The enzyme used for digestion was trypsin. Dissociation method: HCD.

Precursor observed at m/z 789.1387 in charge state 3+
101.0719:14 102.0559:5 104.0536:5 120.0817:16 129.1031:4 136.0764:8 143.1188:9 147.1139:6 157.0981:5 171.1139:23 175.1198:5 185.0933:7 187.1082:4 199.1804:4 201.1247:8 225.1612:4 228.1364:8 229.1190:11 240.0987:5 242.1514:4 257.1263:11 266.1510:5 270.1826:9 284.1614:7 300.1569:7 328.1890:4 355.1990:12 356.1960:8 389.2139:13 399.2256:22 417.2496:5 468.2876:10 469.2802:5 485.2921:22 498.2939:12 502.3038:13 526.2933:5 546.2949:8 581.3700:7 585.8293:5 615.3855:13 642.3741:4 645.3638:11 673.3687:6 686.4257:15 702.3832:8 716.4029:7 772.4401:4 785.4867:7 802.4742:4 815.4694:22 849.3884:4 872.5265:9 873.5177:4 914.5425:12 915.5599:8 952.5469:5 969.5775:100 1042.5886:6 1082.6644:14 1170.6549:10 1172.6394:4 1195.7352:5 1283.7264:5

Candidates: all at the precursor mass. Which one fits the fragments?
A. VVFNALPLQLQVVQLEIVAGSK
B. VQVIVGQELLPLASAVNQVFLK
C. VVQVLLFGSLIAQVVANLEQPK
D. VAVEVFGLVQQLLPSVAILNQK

The answer is D. Matched b and y ion counts: 1 for A, 2 for B, 1 for C and 22 for D.

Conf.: confident, 99%
Ion assignments: imm(Q) = 101.0719, imm(E) = 102.0559, imm(F) = 120.0817, y1-H2O = 129.1031, a2 = 143.1188, y1 = 147.1139, int PS-CO = 157.0981, b2 = 171.1139, int PS = 185.0933, int SV = 187.1082, int VE-CO = 201.1247, int VQ = 228.1364, int VE = 229.1190, int QL = 242.1514, int QQ = 257.1263, int PSV-H2O = 266.1510, b3 = 270.1826, int PSV = 284.1614, int AVE = 300.1569, int VEV = 328.1890, int PSVA = 355.1990, int VQQ = 356.1960, y3 = 389.2139, b4 = 399.2256, int VFGL = 417.2496, int PSVAI = 468.2876, int LVQQ = 469.2802, y9^2+ = 485.2921, b5 = 498.2939, y4 = 502.3038, int PSVAIL = 581.3700, y5 = 615.3855, b6 = 645.3638, y6 = 686.4257, b7 = 702.3832, y7 = 785.4867, b8 = 815.4694, y8 = 872.5265, b9 = 914.5425, y9-NH3 = 952.5469, y9 = 969.5775, b10 = 1042.5886, y10 = 1082.6644, b11 = 1170.6549, y11 = 1195.7352, b12 = 1283.7264